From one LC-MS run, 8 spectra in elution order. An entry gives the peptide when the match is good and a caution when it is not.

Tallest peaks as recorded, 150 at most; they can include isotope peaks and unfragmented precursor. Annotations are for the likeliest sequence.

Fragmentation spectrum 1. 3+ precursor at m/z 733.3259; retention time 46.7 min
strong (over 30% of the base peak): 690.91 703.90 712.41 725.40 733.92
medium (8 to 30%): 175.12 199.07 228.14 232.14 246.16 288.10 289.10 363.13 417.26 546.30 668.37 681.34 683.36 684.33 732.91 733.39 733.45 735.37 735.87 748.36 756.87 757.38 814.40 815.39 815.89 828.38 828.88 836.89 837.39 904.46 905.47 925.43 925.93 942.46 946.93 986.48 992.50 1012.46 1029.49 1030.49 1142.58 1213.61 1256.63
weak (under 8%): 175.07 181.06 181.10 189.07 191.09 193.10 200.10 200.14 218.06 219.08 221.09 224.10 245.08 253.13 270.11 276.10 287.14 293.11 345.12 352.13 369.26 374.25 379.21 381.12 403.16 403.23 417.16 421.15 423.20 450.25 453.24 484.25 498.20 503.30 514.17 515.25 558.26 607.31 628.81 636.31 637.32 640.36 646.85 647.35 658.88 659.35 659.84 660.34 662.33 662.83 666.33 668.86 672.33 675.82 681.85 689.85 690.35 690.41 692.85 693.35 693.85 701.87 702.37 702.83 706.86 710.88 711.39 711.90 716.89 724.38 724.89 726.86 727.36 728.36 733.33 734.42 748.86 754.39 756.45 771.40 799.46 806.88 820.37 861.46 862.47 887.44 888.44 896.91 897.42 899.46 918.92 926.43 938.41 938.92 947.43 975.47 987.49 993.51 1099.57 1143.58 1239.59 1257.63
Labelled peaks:
1029.49  y8+
175.12  y1+
756.87  y13++
836.89  y14++
925.43  y7-NH3+
837.39  y14++ isotope
288.10  b3-H2O+
757.38  y13++ isotope
748.36  y13-NH3++
942.46  y7+
828.88  y14-NH3++ isotope
246.16  y2+
1030.49  y8+ isotope
1256.63  y10+
363.13  b4+
684.33  y11-NH3++
289.10  int(C(cam)GA)
828.38  y14-NH3++
1142.58  y9+
946.93  y16++
1012.46  y17++
947.43  y16++ isotope
175.07  b2+
345.12  b4-H2O+
938.41  y16-NH3++
733.33  parent+++
693.35  y11++ isotope
692.85  y11++
417.16  int(C(cam)GAQ)
515.25  y8++
748.86  y13-NH3++ isotope
1257.63  y10+ isotope
352.13  int(MGY)
728.36  y12++
926.43  y7-NH3+ isotope
1239.59  y10-NH3+
381.12  int(GYC(cam))
938.92  y16-NH3++ isotope
628.81  y10++
1143.58  y9+ isotope
276.10  int(SMG)
693.85  y11++ 2nd isotope
Potential peptides:
#1 SSMGYC(cam)GAQNLSE(me)MHERAR (confidence 65%)
#2 SSMGYC(cam)GAQNLSEMHE(me)RAR (confidence 20%)
Same sequence; the site is what is uncertain.
From protein: Inosine-5'-monophosphate dehydrogenase (guaB, A6VIC2)

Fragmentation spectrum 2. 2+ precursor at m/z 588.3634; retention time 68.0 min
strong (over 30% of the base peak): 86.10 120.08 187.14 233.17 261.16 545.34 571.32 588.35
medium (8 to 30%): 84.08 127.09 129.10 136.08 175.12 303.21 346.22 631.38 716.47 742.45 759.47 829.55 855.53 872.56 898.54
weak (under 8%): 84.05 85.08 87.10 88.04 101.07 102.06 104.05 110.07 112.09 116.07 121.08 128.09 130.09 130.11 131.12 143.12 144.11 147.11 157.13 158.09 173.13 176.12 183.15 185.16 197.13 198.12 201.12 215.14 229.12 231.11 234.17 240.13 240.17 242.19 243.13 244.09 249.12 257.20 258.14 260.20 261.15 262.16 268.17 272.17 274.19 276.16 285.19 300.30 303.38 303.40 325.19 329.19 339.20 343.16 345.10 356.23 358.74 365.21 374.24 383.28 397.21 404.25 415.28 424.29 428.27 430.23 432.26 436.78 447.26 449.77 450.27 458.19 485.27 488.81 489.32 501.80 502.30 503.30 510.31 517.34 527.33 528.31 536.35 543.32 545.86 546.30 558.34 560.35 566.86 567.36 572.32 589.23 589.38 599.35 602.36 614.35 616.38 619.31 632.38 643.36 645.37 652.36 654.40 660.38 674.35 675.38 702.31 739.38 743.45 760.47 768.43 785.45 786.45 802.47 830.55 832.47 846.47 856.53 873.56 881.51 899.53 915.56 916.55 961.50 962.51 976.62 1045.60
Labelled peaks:
545.34  b4+
86.10  imm(L/I)
120.08  imm(F)
129.10  y1-H2O+
84.08  imm(K-NH3)
631.38  y5+
872.56  y7+
855.53  y7-NH3+
147.11  y1+
614.35  y5-NH3+
632.38  y5+ isotope
436.78  y7++
102.06  imm(E)
356.23  int(LKN)
428.27  y7-NH3++
873.56  y7+ isotope
87.10  imm(L/I) isotope
276.16  y2+
84.05  imm(E-H2O)
121.08  imm(F) isotope
258.14  y2-H2O+
130.09  y1-NH3+
432.26  b3+
85.08  imm(K-NH3) isotope
130.11  y1-H2O+ isotope
485.27  int(LKNE)
527.33  b4-H2O+
Potential peptides:
#1 (carb)-FIKILKNEK (confidence 45%)
#2 FIK(carb)ILKNEK (confidence 35%)
Same sequence; the site is what is uncertain.

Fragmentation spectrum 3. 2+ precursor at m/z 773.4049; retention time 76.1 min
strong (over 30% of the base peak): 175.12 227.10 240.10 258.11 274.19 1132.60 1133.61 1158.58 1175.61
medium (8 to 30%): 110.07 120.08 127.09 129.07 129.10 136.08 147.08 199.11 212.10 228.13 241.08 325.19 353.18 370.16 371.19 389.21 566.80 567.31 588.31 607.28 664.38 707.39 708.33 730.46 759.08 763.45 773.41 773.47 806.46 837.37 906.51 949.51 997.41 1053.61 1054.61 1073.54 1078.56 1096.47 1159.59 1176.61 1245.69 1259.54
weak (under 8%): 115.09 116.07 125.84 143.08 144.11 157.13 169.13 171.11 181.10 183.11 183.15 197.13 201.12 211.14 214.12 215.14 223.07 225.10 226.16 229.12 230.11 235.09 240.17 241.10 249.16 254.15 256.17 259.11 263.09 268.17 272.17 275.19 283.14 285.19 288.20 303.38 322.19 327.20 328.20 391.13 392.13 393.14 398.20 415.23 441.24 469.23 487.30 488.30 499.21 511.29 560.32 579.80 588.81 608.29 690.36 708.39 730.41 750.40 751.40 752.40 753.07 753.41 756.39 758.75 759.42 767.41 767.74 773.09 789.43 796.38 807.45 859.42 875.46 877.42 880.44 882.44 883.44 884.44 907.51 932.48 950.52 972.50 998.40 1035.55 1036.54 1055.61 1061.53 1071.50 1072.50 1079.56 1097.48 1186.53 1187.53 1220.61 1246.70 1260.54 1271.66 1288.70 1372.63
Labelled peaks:
258.11  b2+
240.10  b2-H2O+
274.19  y2+
1175.61  y9+
1158.58  y9-NH3+
175.12  y1+
1176.61  y9+ isotope
1159.59  y9-NH3+ isotope
588.31  y9++
949.51  y7+
241.08  b2-NH3+
120.08  imm(F)
353.18  b3-H2O+
664.38  y5+
1078.56  y8+
763.45  y6+
371.19  b3+
389.21  y3+
932.48  y7-NH3+
579.80  y9-NH3++
950.52  y7+ isotope
1288.70  y10+
588.81  y9++ isotope
1061.53  y8-NH3+
1271.66  y10-NH3+
259.11  b2+ isotope
1079.56  y8+ isotope
230.11  a2+
241.10  b2-H2O+ isotope
275.19  y2+ isotope
Potential peptides:
#1 EQLPEE(cam)VFKDVR (confidence 75%)

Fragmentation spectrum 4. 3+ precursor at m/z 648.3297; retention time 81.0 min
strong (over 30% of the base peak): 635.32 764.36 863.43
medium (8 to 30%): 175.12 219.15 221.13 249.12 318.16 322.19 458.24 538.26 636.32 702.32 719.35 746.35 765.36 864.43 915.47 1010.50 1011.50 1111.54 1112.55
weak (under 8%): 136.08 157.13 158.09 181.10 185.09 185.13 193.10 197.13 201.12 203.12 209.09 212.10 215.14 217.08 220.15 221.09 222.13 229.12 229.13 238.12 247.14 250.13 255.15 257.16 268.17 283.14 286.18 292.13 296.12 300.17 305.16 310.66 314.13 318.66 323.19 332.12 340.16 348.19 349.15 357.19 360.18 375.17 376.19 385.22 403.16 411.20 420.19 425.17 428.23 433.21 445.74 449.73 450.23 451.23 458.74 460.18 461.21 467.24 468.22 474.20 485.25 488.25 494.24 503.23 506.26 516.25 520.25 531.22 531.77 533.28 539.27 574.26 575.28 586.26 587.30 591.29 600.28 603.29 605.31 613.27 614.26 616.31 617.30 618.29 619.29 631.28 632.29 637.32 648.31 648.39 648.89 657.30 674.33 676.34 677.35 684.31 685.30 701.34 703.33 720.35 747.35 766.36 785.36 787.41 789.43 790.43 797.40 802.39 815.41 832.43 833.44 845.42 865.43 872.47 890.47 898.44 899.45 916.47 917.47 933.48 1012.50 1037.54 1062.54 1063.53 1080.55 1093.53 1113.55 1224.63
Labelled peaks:
635.32  y5+
764.36  y6+
863.43  y7+
636.32  y5+ isotope
1010.50  y8+
322.19  y2+
1111.54  y9+
864.43  y7+ isotope
765.36  y6+ isotope
221.13  int(TF-CO)
702.32  b7-NH3+
318.16  y5++
538.26  y4+
1011.50  y8+ isotope
249.12  int(TF)
719.35  b7+
175.12  y1+
1112.55  y9+ isotope
219.15  int(FV-CO)
915.47  b9-H2O+
746.35  y6-H2O+
458.24  b9-H2O++
631.28  b6-NH3+
618.29  y5-NH3+
300.17  b3+
247.14  int(FV)
136.08  imm(Y)
617.30  y5-H2O+
268.17  int(AIT-H2O)
916.47  b9-H2O+ isotope
637.32  y5+ 2nd isotope
283.14  b3-NH3+
229.12  int(VE)
458.74  b9-H2O++ isotope
197.13  int(IT-H2O)
703.33  b7-NH3+ isotope
747.35  y6-H2O+ isotope
201.12  int(VE-CO)
349.15  int(QGY)
815.41  b8-NH3+
323.19  y2+ isotope
865.43  y7+ 2nd isotope
451.23  y3+
305.16  y2-NH3+
318.66  y5++ isotope
1113.55  y9+ 2nd isotope
428.23  b4+
348.19  int(YAI)
539.27  y4+ isotope
933.48  b9+
420.19  int(QGYA)
296.12  int(EPS-H2O)
720.35  b7+ isotope
217.08  int(SE)
292.13  int(GYA)
832.43  b8+
632.29  b6-NH3+ isotope
766.36  y6+ 2nd isotope
1012.50  y8+ 2nd isotope
157.13  int(AI-CO)
314.13  int(EPS)
360.18  b7++
158.09  y1-NH3+
520.25  y4-H2O+
701.34  b7-H2O+
468.22  b5-NH3+
411.20  b4-NH3+
619.29  y5-NH3+ isotope
467.24  b9++
286.18  int(AIT)
802.39  b15-H2O++
845.42  y7-H2O+
215.14  int(IT)
917.47  b9-H2O+ 2nd isotope
221.09  int(GY)
376.19  int(FVE)
185.09  int(PS)
833.44  b8+ isotope
1063.53  b10-NH3+
1062.54  b10-H2O+
1080.55  b10+
485.25  b5+
220.15  int(FV-CO) isotope
531.77  b10-H2O++
222.13  int(TF-CO) isotope
185.13  int(AI)
193.10  int(GY-CO)
1224.63  y10+
461.21  int(PSEF)
357.19  int(GK(carb)Q)
229.13  int(GK(carb))
250.13  int(TF) isotope
1093.53  y9-H2O+
Potential peptides:
#1 AGK(carb)QGYAITFVEPSEFR (confidence 80%)
#2 (carb)-AGKQGYAITFVEPSEFR (confidence 10%)
Same sequence; the site is what is uncertain.

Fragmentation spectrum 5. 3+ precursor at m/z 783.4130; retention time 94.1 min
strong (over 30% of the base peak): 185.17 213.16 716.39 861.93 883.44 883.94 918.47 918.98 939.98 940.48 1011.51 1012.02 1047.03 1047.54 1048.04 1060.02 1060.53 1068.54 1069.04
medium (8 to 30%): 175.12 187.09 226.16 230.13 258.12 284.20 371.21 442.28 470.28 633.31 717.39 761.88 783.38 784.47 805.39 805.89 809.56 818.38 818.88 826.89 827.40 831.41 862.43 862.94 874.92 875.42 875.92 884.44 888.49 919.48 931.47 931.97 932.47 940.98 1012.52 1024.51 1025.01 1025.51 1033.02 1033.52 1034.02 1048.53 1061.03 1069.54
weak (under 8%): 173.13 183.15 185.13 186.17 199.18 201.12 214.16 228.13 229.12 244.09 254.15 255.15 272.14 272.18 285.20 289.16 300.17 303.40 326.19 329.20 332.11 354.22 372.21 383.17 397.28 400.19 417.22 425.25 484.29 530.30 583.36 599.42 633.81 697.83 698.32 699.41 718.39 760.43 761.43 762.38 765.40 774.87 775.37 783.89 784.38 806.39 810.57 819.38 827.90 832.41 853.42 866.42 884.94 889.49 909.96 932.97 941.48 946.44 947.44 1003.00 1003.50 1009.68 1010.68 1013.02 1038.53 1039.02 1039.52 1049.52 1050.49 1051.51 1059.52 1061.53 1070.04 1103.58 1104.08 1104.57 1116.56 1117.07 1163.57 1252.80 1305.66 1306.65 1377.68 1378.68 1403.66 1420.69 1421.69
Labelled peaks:
185.17  a2+
213.16  b2+
1060.53  y16-NH3++ isotope
716.39  y5+
1068.54  y16++
1060.02  y16-NH3++
1069.04  y16++ isotope
883.44  y13++
939.98  y14++
940.48  y14++ isotope
883.94  y13++ isotope
826.89  y12++
258.12  int(AW)
931.47  y14-NH3++
874.92  y13-NH3++
1033.02  y15++
284.20  b3+
875.42  y13-NH3++ isotope
1033.52  y15++ isotope
1069.54  y16++ 2nd isotope
371.21  int(IAW)
827.40  y12++ isotope
175.12  y1+
1061.03  y16-NH3++ 2nd isotope
931.97  y14-NH3++ isotope
1025.01  y15-NH3++ isotope
940.98  y14++ 2nd isotope
884.44  y13++ 2nd isotope
1024.51  y15-NH3++
633.31  y9++
818.38  y12-NH3++
717.39  y5+ isotope
831.41  y6+
230.13  int(AW-CO)
470.28  b4+
1034.02  y15++ 2nd isotope
442.28  a4+
932.47  y14-NH3++ 2nd isotope
875.92  y13-NH3++ 2nd isotope
818.88  y12-NH3++ isotope
1025.51  y15-NH3++ 2nd isotope
1070.04  y16++ 3rd isotope
201.12  int(LS)
827.90  y12++ 2nd isotope
633.81  y9++ isotope
272.18  int(WL-CO)
530.30  y4+
186.17  a2+ isotope
583.36  b5+
484.29  int(IAWL)
832.41  y6+ isotope
417.22  y3+
774.87  y11-NH3++
300.17  int(WL)
173.13  int(LS-CO)
697.83  y10++
946.44  y7+
1061.53  y16-NH3++ 3rd isotope
289.16  y2+
372.21  int(IAW) isotope
214.16  b2+ isotope
884.94  y13++ 3rd isotope
819.38  y12-NH3++ 2nd isotope
941.48  y14++ 3rd isotope
775.37  y11-NH3++ isotope
285.20  b3+ isotope
272.14  y2-NH3+
909.96  b14++
400.19  y3-NH3+
718.39  y5+ 2nd isotope
947.44  y7+ isotope
1116.56  y17-NH3++
185.13  int(IA)
1059.52  y16-H2O++
1117.07  y17-NH3++ isotope
932.97  y14-NH3++ 3rd isotope
Potential peptides:
#1 VIAWLLSK(carb)EYRDDWIQNR (confidence 65%)

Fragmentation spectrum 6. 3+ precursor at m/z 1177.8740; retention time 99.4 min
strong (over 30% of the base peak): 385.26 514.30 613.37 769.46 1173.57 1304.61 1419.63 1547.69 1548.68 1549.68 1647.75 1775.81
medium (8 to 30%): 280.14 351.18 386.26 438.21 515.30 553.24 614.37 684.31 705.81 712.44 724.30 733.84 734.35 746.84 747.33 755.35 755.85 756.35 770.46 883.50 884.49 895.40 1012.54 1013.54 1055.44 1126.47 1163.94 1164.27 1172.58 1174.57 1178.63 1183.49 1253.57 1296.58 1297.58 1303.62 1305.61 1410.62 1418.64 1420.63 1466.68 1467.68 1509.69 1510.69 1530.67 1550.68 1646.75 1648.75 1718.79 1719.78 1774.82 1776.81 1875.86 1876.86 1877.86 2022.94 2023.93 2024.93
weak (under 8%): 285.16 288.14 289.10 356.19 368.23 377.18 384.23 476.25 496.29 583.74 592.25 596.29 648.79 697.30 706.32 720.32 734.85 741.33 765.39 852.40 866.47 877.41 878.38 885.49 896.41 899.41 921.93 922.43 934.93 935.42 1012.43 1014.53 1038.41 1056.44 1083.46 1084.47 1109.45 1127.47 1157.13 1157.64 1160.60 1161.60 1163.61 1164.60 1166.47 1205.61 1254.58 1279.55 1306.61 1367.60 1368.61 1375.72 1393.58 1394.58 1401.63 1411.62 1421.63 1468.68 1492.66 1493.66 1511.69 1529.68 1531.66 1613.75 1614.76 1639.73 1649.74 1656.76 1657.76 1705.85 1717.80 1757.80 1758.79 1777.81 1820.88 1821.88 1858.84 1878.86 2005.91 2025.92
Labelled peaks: no ion series assigned
Potential peptides: no peptide assigned

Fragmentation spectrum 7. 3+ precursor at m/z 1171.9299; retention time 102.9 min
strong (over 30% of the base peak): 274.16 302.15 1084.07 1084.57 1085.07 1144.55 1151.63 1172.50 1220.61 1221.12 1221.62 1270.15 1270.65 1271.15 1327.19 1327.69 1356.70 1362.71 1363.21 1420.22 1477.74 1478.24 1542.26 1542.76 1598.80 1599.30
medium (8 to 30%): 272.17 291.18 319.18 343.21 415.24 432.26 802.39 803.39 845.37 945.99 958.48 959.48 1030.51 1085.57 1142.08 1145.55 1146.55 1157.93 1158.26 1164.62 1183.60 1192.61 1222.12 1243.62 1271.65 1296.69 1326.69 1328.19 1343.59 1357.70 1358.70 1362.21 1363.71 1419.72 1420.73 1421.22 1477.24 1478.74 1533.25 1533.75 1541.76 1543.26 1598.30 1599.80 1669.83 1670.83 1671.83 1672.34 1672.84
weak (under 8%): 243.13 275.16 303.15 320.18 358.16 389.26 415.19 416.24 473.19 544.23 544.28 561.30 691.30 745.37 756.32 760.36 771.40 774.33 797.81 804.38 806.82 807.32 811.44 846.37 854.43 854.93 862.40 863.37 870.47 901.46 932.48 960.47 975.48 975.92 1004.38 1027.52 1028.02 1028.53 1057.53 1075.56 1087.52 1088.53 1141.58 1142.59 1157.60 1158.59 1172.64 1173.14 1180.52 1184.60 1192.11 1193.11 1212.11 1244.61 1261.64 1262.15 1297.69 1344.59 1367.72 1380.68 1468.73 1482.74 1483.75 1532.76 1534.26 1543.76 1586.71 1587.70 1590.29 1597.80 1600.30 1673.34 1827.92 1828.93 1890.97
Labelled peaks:
1270.65  y24++ isotope
1221.12  y23++ isotope
1084.57  y20++ isotope
1084.07  y20++
1270.15  y24++
1271.15  y24++ 2nd isotope
1220.61  y23++
1598.80  y30++ isotope
1221.62  y23++ 2nd isotope
1477.74  y28++ isotope
1542.26  y29++ isotope
1599.30  y30++ 2nd isotope
1085.07  y20++ 2nd isotope
1144.55  y11+
1362.71  y26++ isotope
1327.19  y25++ isotope
1542.76  y29++ 2nd isotope
1478.24  y28++ 2nd isotope
1420.22  y27++ isotope
1356.70  y13+
302.15  b2-NH3+
1327.69  y25++ 2nd isotope
1363.21  y26++ 2nd isotope
958.48  y9+
1599.80  y30++ 3rd isotope
1420.73  y27++ 2nd isotope
1362.21  y26++
1477.24  y28++
1145.55  y11+ isotope
1326.69  y25++
1271.65  y24++ 3rd isotope
1478.74  y28++ 3rd isotope
319.18  b2+
802.39  y7+
1357.70  y13+ isotope
415.24  b3-NH3+
1598.30  y30++
1541.76  y29++
291.18  a2+
1222.12  y23++ 3rd isotope
343.21  y3+
1670.83  y16+ isotope
1669.83  y16+
1543.26  y29++ 3rd isotope
1085.57  y20++ 3rd isotope
1419.72  y27++
1243.62  y12+
432.26  b3+
959.48  y9+ isotope
1533.25  y29-NH3++
1328.19  y25++ 3rd isotope
845.37  b7-NH3+
1363.71  y26++ 3rd isotope
1672.84  y16+ 3rd isotope
1421.22  y27++ 3rd isotope
1671.83  y16+ 2nd isotope
1142.08  y21++ isotope
1533.75  y29-NH3++ isotope
1192.61  y22++ isotope
803.39  y7+ isotope
1183.60  y22-NH3++
272.17  y2+
1358.70  y13+ 2nd isotope
1146.55  y11+ 2nd isotope
1244.61  y12+ isotope
243.13  int(LE)
1141.58  y21++
1087.52  y10+
1027.52  y19++
1028.02  y19++ isotope
1192.11  y22++
1142.59  y21++ 2nd isotope
901.46  y8+
1193.11  y22++ 2nd isotope
1261.64  y24-NH3++
1468.73  y28-NH3++
303.15  b2-NH3+ isotope
1534.26  y29-NH3++ 2nd isotope
1028.53  y19++ 2nd isotope
1212.11  y23-NH3++
1088.53  y10+ isotope
561.30  b4+
1532.76  y29-H2O++
862.40  b7+
774.33  b6-NH3+
544.28  b4-NH3+
416.24  b3-NH3+ isotope
473.19  int(LEDD)
1075.56  y20-NH3++
745.37  y6+
1827.92  b16-NH3+
358.16  int(LED)
415.19  int(DDAI)
1262.15  y24-NH3++ isotope
975.48  b8+
1057.53  b9-NH3+
1828.93  b16-NH3+ isotope
320.18  b2+ isotope
Potential peptides:
#1 K(carb)FLEDDAIVGTDIRVEPTDLVGEGVGC(cam)LEAPR (confidence 90%)
Matched intensity: 84%
Backbone bonds with an ion: 23 of 31

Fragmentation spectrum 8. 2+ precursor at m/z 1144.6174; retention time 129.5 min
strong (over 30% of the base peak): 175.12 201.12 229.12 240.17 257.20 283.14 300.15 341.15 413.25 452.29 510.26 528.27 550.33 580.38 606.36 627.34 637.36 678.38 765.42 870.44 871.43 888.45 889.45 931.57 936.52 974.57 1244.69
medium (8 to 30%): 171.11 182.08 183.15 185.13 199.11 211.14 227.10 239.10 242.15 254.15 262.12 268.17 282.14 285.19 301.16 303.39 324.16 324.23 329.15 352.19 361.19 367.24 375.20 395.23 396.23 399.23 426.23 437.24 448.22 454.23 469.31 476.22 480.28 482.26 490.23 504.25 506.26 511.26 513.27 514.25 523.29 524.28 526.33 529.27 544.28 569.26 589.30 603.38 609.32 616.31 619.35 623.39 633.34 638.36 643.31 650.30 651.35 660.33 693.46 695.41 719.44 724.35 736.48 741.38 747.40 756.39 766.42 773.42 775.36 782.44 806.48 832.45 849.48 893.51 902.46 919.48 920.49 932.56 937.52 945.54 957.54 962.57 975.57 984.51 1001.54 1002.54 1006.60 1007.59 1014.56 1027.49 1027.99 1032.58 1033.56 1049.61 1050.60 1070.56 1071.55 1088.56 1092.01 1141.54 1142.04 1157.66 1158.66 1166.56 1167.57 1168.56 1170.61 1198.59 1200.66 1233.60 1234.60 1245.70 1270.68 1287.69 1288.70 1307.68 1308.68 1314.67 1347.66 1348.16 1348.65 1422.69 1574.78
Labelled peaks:
300.15  b3+
888.45  b8+
510.26  b5-H2O+
870.44  b8-H2O+
452.29  int(PLLQ)
413.25  int(LQK(carb))
528.27  b5+
229.12  b2+
765.42  y13-H2O++
678.38  int(PEPLLQ)
550.33  int(PEPLL)
974.57  y8+
627.34  b6+
889.45  b8+ isotope
201.12  a2+
871.43  b8-NH3+
1001.54  b9+
399.23  int(VALD)
239.10  y2+
437.24  int(PEPL)
324.23  int(PLL)
623.39  int(PLLQK(carb))
282.14  b3-H2O+
1002.54  b9+ isotope
736.48  int(PLLQK(carb)L)
182.08  y1+
1088.56  b10+
329.15  int(DVN)
476.22  int(DVNF)
975.57  y8+ isotope
1314.67  b12+
609.32  b6-H2O+
957.54  y8-NH3+
395.23  b4-H2O+
984.51  b9-NH3+
352.19  y3+
523.29  y4+
1287.69  y11+
361.19  int(VNF)
724.35  b7-NH3+
506.26  y4-NH3+
324.16  int(PEP)
511.26  b5-H2O+ isotope
747.40  y6-NH3+
375.20  int(NFI)
741.38  b7+
1200.66  y10+
1288.70  y11+ isotope
526.33  int(LLQK(carb))
301.16  b3+ isotope
1070.56  b10-H2O+
651.35  y5+
1270.68  y11-NH3+
529.27  b5+ isotope
Potential peptides:
#1 EVALDVNFISPEPLLQK(carb)LGY (confidence 90%)
Matched intensity: 43%
Backbone bonds with an ion: 14 of 19
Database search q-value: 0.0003
From protein: H(2)/formate:CoB-CoM heterodisulfide,ferredoxin reductase subunit B2 (hdrB2, Q6LYD8)

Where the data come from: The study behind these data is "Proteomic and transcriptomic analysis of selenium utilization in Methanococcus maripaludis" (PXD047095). Species: Methanococcus maripaludis. The study asks which genes and proteins of the methanogenic archaeon Methanococcus maripaludis respond to selenium supply. Five replicate cultures grown with selenite (culture 0) were serially passaged eight times in selenium-free medium (cultures 1 to 8), and the proteome and transcriptome of selenium-adequate and selenium-depleted cells were compared. Selenium sources and putative transporter mutants were further tested with a reporter strain. Recorded for this sample: strain: JJ (DSM 2067); genome: CP026606; material: cells; medium: McSe medium. Enzyme used for proteolysis: trypsin. Fragment spectra were generated by HCD and measured on Q Exactive.